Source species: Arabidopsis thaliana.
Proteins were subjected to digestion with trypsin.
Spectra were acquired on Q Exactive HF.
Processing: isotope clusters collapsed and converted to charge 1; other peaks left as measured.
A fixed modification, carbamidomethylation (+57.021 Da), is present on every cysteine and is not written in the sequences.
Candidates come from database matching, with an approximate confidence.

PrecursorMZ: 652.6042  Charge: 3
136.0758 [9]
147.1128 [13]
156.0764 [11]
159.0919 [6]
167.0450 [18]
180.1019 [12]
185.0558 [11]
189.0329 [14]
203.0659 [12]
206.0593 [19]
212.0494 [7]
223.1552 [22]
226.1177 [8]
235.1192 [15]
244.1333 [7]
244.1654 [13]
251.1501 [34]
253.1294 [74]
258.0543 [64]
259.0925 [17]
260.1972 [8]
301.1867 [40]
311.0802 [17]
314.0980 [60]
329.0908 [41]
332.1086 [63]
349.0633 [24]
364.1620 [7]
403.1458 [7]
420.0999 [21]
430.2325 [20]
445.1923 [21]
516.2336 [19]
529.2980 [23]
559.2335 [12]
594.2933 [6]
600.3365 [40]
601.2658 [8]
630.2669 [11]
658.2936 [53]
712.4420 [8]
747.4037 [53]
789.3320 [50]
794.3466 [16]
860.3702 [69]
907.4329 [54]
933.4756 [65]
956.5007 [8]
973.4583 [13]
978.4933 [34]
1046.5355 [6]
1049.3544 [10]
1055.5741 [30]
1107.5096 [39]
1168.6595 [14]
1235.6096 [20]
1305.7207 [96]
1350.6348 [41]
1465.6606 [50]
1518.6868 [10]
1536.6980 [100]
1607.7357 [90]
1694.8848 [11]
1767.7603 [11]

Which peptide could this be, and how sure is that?
(fo)-CCAADDKEACFAVEGPK (0.90)

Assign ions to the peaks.
147.1128 y1; 244.1654 y2; 301.1867 y3; 430.2325 y4; 529.2980 y5; 600.3365 y6; 747.4037 y7; 907.4329 y8; 1107.5096 y10; 1235.6096 y11; 1350.6348 y12; 1465.6606 y13; 1536.6980 y14; 1607.7357 y15; 1767.7603 y16; 189.0329 b1; 349.0633 b2; 420.0999 b3; 1518.6868 y14-H2O

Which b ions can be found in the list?
b1, b2 and b3.

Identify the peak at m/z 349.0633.
The ion b2 accounts for m/z 349.0633: the first 2 residues (CC), charge 1+.

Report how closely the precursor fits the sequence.
Calc. m/z 652.6026, error +2.5 ppm.

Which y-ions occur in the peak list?
y1, y2, y3, y4, y5, y6, y7, y8, y10, y11, y12, y13, y14, y15 and y16.